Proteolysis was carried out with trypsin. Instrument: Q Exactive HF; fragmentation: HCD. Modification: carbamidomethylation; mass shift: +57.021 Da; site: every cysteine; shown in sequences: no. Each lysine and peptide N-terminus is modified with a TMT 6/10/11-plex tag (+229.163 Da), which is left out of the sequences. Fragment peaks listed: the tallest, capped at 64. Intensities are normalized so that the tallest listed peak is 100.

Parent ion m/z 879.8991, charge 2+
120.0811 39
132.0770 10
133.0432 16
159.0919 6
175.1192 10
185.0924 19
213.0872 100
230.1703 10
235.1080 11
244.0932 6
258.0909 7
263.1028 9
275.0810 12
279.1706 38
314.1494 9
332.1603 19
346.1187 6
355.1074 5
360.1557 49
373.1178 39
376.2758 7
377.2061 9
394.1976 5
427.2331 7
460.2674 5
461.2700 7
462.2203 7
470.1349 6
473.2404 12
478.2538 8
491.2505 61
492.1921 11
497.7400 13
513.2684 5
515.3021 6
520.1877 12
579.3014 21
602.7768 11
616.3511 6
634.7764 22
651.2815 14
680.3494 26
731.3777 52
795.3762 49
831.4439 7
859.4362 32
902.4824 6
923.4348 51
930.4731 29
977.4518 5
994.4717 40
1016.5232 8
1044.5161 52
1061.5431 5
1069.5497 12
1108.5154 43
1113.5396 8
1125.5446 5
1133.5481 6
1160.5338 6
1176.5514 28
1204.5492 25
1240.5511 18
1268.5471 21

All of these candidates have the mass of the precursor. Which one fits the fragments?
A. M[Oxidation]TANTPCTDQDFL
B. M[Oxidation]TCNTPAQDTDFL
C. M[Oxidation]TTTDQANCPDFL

(C)
b and y ions that find a matching peak: 4 for A, 4 for B and 13 for C.

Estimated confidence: 0.99
Assigned peaks:
m/z 279.1706: y2
m/z 394.1976: y3
m/z 491.2505: y4
m/z 651.2815: y5
m/z 377.2061: b1
m/z 478.2538: b2
m/z 579.3014: b3
m/z 680.3494: b4
m/z 795.3762: b5
m/z 923.4348: b6
m/z 994.4717: b7
m/z 1108.5154: b8
m/z 1268.5471: b9
m/z 473.2404: y4-H2O
m/z 515.3021: b3-CH4SO
m/z 616.3511: b4-CH4SO
m/z 731.3777: b5-CH4SO
m/z 859.4362: b6-CH4SO
m/z 930.4731: b7-CH4SO
m/z 977.4518: b7-NH3
m/z 1044.5161: b8-CH4SO
m/z 1204.5492: b9-CH4SO
m/z 1240.5511: a9
m/z 346.1187: int. ANC
m/z 360.1557: int. PDF
m/z 373.1178: int. CPD
m/z 520.1877: int. CPDF
m/z 120.0811: immonium F
m/z 133.0432: immonium C(cam)
m/z 230.1703: cleaved tag